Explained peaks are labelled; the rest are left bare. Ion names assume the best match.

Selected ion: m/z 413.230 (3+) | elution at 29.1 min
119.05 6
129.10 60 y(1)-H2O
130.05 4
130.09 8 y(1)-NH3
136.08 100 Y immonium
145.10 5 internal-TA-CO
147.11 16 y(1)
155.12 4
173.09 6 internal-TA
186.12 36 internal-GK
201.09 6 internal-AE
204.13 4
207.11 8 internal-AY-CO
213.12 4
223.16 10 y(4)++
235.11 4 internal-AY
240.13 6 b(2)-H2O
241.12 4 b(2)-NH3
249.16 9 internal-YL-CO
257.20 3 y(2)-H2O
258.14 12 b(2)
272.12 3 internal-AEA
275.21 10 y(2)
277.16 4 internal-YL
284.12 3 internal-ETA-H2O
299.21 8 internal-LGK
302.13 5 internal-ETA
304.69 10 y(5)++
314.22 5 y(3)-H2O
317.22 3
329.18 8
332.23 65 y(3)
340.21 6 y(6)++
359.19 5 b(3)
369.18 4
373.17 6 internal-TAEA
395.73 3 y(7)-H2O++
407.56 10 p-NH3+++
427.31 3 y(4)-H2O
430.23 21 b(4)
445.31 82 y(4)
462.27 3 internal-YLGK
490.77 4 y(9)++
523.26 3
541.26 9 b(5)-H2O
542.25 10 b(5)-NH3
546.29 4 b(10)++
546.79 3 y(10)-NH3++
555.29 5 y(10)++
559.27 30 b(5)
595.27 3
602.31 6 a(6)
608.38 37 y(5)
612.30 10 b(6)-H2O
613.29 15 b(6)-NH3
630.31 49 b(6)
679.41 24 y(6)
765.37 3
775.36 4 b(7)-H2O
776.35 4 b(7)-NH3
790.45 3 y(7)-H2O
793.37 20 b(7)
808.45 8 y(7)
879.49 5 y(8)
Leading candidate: KETAEAYLGKK
Match probability: 99%
PTMs: none
Formula: C55H92N14O18
Calculated mass: 1236.6714 Da

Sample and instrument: Organism: Homo sapiens. Fragmentation = HCD.